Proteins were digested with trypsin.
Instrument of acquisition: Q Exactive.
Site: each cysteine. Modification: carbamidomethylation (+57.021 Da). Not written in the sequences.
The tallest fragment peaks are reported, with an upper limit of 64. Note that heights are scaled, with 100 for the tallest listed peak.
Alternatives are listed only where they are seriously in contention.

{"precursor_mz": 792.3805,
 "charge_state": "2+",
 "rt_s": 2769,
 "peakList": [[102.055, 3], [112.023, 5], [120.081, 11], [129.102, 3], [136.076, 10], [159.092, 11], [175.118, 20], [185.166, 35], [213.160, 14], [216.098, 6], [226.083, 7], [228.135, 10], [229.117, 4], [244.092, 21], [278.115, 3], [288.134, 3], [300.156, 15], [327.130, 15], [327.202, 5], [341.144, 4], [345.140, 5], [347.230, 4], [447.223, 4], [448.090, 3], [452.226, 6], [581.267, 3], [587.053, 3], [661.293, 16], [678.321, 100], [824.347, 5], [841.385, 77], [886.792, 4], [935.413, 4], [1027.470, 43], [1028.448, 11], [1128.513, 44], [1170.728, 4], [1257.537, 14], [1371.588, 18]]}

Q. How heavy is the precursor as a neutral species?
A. 1582.746 Da, where the mass equals 2 times (m/z − 1.00728).

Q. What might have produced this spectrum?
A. VLNETWYPENYR (99%)

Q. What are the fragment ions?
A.
102.055,imm E
136.076,imm Y
159.092,imm W
175.118,y1
185.166,a2
213.160,b2
216.098,internal NE-CO
226.083,internal NE-H2O
228.135,internal LN
244.092,internal NE
278.115,internal NY
288.134,internal TW
327.130,internal NET-H2O
327.202,b3
341.144,internal PEN
345.140,internal NET
452.226,y3
581.267,y4
661.293,y5-NH3
678.321,y5
824.347,y6-NH3
841.385,y6
1027.470,y7
1128.513,y8
1371.588,y10

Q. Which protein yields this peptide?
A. Lipoprotein (TPE_1998, S5ZPC3, Treponema pedis), residues 196 to 207.

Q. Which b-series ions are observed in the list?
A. b2 and b3.

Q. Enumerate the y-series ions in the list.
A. y1, y3, y4, y5, y6, y7, y8 and y10.

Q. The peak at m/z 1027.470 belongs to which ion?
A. What appears at m/z 1027.470 is y7, namely the last 7 residues (WYPENYR), charge 1+.